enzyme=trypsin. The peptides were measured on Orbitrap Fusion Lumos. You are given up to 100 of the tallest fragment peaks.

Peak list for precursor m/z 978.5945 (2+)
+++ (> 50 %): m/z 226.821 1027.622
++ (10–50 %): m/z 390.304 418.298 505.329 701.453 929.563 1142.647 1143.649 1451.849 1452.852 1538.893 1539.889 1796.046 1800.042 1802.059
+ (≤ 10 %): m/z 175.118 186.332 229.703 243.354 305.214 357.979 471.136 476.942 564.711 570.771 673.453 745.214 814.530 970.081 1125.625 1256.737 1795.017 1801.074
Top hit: (tmtpro)-LSPVLN(deam)GLQNLTLLR (90%)
Modified residues: a TMTpro tag on the N-terminus and deamidation on N6
Theoretical neutral mass: 1955.1740 Da
Precursor error: +0.2 ppm
Intensity explained: 44%
Backbone bonds with an ion: 6 of 14
Neutral mass: 1955.174 Da
Order taken from the database: P3-V4, G7-L14
Fragment assignments: 175.12 = y1, 305.21 = tag ion, 390.30 = a1, 418.30 = b1, 505.33 = b2, 673.45 = a4, 701.45 = b4, 814.53 = b5, 929.56 = b6, 970.08 = precursor-NH3^2+, 1027.62 = y9, 1125.63 = y10-NH3, 1142.65 = y10, 1451.85 = y13, 1538.89 = y14